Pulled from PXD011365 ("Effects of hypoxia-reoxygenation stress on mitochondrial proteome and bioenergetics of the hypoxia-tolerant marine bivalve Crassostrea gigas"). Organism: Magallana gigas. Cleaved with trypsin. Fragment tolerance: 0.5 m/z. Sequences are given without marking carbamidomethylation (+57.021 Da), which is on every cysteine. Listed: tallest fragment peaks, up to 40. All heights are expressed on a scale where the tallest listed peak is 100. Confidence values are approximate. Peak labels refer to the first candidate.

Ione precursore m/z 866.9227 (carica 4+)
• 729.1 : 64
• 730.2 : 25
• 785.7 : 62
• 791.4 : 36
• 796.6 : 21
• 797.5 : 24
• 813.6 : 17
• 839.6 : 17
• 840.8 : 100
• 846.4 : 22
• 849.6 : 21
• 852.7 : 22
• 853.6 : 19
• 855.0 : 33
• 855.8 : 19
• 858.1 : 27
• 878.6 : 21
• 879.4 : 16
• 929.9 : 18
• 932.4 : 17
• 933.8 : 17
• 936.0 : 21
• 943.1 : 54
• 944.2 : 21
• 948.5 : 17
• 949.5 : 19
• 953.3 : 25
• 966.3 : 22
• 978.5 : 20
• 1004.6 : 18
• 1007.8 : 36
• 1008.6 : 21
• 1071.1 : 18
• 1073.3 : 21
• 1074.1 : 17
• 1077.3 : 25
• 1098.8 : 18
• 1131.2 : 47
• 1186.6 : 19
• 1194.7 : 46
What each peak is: 785.7 y14++, 878.6 y15++, 943.1 y16++, 1007.8 y17++, 1073.3 y18++, 1194.7 y20++, 1077.3 b9, 855.0 b14++, 948.5 b15++
Leading candidate: TYHFQGEDVQDMEEWISVLNNAKEEVLLK
Estimated probability: 0.90
Monoisotopic mass: 3463.6606 Da
Intensity explained: 29%
Cleavages seen: 6 of 28
Residues the ladder does not order: T1-V9, Q10-D11, I16-K29